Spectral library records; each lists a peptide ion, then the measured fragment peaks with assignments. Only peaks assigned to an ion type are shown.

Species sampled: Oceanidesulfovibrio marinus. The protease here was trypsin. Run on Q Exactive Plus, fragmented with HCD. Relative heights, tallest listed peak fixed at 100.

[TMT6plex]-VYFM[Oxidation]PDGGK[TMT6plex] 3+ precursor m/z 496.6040
639.369 : 100 <b_3>
490.318 : 92 <y_3>
120.081 : 67 <imm F>
492.299 : 58 <b_2>
702.397 : 52 <y_5>
230.170 : 40 <cleaved tag>
605.345 : 30 <y_4>
376.275 : 30 <y_1>
213.087 : 29 <internal-PD>
475.270 : 28 <precursor-CH4SO(3+)>
351.702 : 22 <y_5(2+)>
433.297 : 18 <y_2>
329.238 : 18 <b_1>
611.374 : 14 <a_3>
786.403 : 14 <b_4>
684.386 : 12 <y_5-H2O>
722.406 : 11 <b_4-CH4SO>
185.092 : 11 <internal-PD-CO>
342.697 : 10 <y_5-H2O(2+)>
136.076 : 10 <imm Y>
301.243 : 8 <a_1>
587.335 : 7 <y_4-H2O>
270.108 : 3 <internal-PDG>
819.460 : 3 <b_5-CH4SO>
Match confidence: 99%

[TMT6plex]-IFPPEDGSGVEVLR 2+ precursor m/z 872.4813
230.170 : 100 <cleaved tag>
490.321 : 90 <b_2>
343.253 : 90 <b_1>
1254.629 : 54 <y_12>
315.258 : 42 <a_1>
175.119 : 39 <y_1>
816.454 : 37 <y_8>
928.500 : 28 <b_6>
1401.699 : 23 <y_13>
627.818 : 21 <y_12(2+)>
1157.578 : 13 <y_11>
462.327 : 12 <a_2>
387.268 : 9 <y_3>
120.081 : 7 <imm F>
931.484 : 6 <y_9>
1129.578 : 6 <b_9>
863.960 : 5 <precursor-NH3(2+)>
288.203 : 4 <y_2>
271.176 : 4 <y_2-NH3>
1236.625 : 4 <y_12-H2O>
579.293 : 4 <y_11(2+)>
158.092 : 4 <y_1-NH3>
Match confidence: 99%

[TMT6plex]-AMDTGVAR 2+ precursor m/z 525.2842
175.119 : 100 <y_1>
547.274 : 58 <b_3>
503.291 : 57 <y_5>
230.170 : 47 <cleaved tag>
158.092 : 35 <y_1-NH3>
705.343 : 23 <b_5>
229.129 : 22 <y_2-NH3>
804.411 : 19 <b_6>
112.087 : 15 <imm R-NH3>
301.209 : 11 <b_1>
273.212 : 9 <a_1>
157.108 : 8 <y_1-H2O>
402.244 : 8 <y_4>
516.278 : 8 <precursor-H2O(2+)>
749.359 : 7 <y_7>
776.412 : 6 <a_6>
432.247 : 3 <b_2>
Match confidence: 99%

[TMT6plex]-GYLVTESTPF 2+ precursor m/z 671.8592
263.138 : 100 <y_2>
230.170 : 92 <cleaved tag>
136.076 : 15 <imm Y>
763.462 : 14 <b_5>
563.338 : 14 <b_3>
892.497 : 10 <b_6>
979.530 : 10 <b_7>
961.518 : 9 <b_7-H2O>
1062.564 : 7 <b_8-H2O>
1080.573 : 5 <b_8>
450.255 : 5 <b_2>
102.055 : 5 <imm E>
745.446 : 4 <b_5-H2O>
1052.582 : 3 <a_8>
120.081 : 3 <imm F>
Match confidence: 99%